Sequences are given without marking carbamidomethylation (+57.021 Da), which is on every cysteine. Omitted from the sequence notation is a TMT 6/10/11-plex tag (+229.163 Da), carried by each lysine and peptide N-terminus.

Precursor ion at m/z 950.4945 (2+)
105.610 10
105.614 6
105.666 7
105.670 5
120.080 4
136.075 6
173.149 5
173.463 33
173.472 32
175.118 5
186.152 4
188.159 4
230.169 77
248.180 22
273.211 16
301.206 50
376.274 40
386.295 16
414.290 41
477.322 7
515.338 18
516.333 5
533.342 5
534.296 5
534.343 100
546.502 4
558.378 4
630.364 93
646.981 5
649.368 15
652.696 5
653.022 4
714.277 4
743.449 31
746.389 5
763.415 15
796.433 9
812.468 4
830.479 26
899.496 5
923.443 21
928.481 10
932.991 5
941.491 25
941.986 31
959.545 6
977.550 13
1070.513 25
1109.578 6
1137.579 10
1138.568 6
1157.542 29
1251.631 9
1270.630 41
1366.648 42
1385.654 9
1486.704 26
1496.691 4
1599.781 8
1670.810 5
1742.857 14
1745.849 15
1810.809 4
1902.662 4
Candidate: AITDLSFCNDGTK (0.99)
Mods: only the fixed ones; Molecular formula: C76[13C]8H136N18[15N]2O27S; Monoisotopic mass: 1898.9814 Da; Error: -3.6 ppm; Bonds covered: 12 of 12; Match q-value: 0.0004; Protein's organism: Chaetomium thermophilum; Observed mass: 1898.974 Da; Residues whose order the peaks leave open: none
Ions assigned: imm. F = 120.080, cleaved tag = 230.169, a1+ = 273.211, b1+ = 301.206, y1+ = 376.274, a2+ = 386.295, b2+ = 414.290, y2+ = 477.322, b3+ = 515.338, y3-H2O+ = 516.333, y3+ = 534.343, b4+ = 630.364, y4+ = 649.368, b5+ = 743.449, y5-NH3+ = 746.389, y5+ = 763.415, b6-H2O+ = 812.468, b6+ = 830.479, y6+ = 923.443, precursor-H2O++ = 941.491, precursor-NH3++ = 941.986, b7-H2O+ = 959.545, b7+ = 977.550, y7+ = 1070.513, a8+ = 1109.578, b8+ = 1137.579, y8+ = 1157.542, b9+ = 1251.631, y9+ = 1270.630, b10+ = 1366.648, y10+ = 1385.654, y11+ = 1486.704, y12+ = 1599.781

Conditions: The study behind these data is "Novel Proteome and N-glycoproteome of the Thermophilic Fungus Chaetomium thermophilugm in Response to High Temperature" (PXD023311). Material from Thermochaetoides thermophila was analysed. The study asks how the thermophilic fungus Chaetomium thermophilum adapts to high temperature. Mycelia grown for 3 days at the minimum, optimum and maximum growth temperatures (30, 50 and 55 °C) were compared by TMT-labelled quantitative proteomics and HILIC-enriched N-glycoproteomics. The protease here was trypsin. The spectra come from Q Exactive Plus, and fragmentation was by HCD.